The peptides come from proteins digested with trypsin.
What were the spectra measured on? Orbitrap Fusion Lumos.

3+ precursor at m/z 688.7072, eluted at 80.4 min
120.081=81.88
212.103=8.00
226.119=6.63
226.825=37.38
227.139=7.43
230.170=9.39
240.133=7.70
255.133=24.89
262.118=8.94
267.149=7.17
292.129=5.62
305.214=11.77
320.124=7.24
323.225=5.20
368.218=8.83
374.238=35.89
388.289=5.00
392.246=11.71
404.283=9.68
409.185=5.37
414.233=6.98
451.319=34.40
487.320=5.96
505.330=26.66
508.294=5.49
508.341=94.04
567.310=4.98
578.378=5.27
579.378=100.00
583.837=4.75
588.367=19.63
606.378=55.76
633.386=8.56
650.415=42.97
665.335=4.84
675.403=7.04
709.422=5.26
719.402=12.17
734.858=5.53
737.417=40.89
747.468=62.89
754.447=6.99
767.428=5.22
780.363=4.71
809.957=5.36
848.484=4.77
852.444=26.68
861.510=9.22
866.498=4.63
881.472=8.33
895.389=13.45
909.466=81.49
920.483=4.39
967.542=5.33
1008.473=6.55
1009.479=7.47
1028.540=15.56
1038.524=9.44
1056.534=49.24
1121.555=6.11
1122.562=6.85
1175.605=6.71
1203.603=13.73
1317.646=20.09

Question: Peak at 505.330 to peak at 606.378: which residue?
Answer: Difference 101.048, in line with threonine (T) (residue mass 101.048).

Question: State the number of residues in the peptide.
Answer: It has 14 residues.

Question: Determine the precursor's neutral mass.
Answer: Multiplying (m/z − 1.00728) by 3 gives a neutral mass of 2063.100 Da.

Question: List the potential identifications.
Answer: [+304.2071]-SITMN[+0.9840]GFFNPAAGK[+304.2071] (99%)

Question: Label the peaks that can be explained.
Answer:
ion	m/z
imm. F	120.081
int. NP	212.103
int. PAA	240.133
int. FN	262.118
cleaved tag	305.214
int. N[+0.9840]GF	320.124
y5++	374.238
b1	392.246
int. FFN	409.185
y1	451.319
b2-H2O	487.320
b2	505.330
y2	508.341
a3	578.378
y3	579.378
b3-H2O	588.367
b3	606.378
y4-NH3	633.386
y4	650.415
a4	709.422
b4-H2O	719.402
b4	737.417
y5	747.468
b5	852.444
y6	861.510
a6	881.472
b6	909.466
a7	1028.540
b7-H2O	1038.524
b7	1056.534
a8	1175.605
b8	1203.603
b9	1317.646

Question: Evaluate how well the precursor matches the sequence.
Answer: Error in ppm: -0.4 (calculated m/z 688.7075).

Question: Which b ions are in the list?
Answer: b1, b2, b3, b4, b5, b6, b7, b8 and b9.

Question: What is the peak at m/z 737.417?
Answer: mz=737.417; ion=b4; description=the first 4 residues (SITM), charge 1+

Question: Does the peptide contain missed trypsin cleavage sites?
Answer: No missed cleavages.